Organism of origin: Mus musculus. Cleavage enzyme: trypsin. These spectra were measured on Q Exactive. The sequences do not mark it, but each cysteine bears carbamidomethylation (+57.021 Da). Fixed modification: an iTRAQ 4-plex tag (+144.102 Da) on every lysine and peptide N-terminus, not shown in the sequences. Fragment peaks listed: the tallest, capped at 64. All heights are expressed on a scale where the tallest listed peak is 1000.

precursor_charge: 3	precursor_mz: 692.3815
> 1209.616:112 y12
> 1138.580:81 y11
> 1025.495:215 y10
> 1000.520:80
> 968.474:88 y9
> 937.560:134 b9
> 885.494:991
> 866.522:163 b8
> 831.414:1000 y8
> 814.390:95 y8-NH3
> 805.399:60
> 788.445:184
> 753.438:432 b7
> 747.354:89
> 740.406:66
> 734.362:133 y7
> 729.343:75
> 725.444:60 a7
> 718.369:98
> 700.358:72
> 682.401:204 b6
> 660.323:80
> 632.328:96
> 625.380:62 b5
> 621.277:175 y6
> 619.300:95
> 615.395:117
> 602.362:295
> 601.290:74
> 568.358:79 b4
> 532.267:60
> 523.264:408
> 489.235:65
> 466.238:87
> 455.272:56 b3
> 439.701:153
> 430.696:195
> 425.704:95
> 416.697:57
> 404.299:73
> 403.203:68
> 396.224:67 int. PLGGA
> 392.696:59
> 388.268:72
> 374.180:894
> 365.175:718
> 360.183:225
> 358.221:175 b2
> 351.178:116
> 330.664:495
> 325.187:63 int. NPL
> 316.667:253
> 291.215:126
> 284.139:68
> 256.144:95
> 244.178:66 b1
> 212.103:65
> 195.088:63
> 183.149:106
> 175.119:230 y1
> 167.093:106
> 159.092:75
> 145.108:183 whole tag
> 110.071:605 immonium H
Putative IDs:
- VNPLGGAIALGHPLGCTGAR, very high, 99%
PTMs: only the fixed ones; Molecular formula: C87[13C]3H151N28[15N]O25S; Cleavages seen: 15 of 19; Measured neutral mass: 2074.123 Da